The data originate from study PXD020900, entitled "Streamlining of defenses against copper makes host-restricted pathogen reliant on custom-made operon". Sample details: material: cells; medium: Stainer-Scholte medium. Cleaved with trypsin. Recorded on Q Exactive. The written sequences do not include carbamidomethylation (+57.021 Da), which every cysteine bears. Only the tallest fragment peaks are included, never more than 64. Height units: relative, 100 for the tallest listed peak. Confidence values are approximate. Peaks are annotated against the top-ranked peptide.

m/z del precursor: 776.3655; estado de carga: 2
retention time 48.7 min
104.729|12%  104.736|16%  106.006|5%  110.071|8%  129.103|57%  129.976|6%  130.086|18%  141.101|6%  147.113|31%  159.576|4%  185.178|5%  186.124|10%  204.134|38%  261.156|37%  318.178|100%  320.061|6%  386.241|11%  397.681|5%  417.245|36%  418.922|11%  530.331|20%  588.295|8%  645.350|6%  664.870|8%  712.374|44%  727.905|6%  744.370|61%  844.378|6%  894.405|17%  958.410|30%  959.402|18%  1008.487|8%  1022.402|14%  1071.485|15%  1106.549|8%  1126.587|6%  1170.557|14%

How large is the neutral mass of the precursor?
It is 1550.716 Da, since (m/z − 1.00728) × 2 gives that value.

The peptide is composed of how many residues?
Length: 15 residues.

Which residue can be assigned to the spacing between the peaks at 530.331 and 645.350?
The distance between the peaks is 115.019, which fits the residue mass of aspartate (D), 115.027.

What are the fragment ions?
* 147.113 = y1
* 204.134 = y2
* 261.156 = y3
* 318.178 = y4
* 417.245 = y5
* 530.331 = y6
* 645.350 = y7
* 588.295 = b5
* 1022.402 = b9
* 129.103 = y1-18
* 130.086 = y1-17
* 186.124 = y2-18
* 958.410 = b9-64
* 1071.485 = b10-64
* 1170.557 = b11-64
* 744.370 = p-64^2+

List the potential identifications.
RGM(ox)VQGM(ox)DDIVGGGK, 99%

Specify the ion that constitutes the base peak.
m/z: 318.178 | Ion: y4 | Description: the last 4 residues (GGGK), charge 1+

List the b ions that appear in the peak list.
b5 and b9.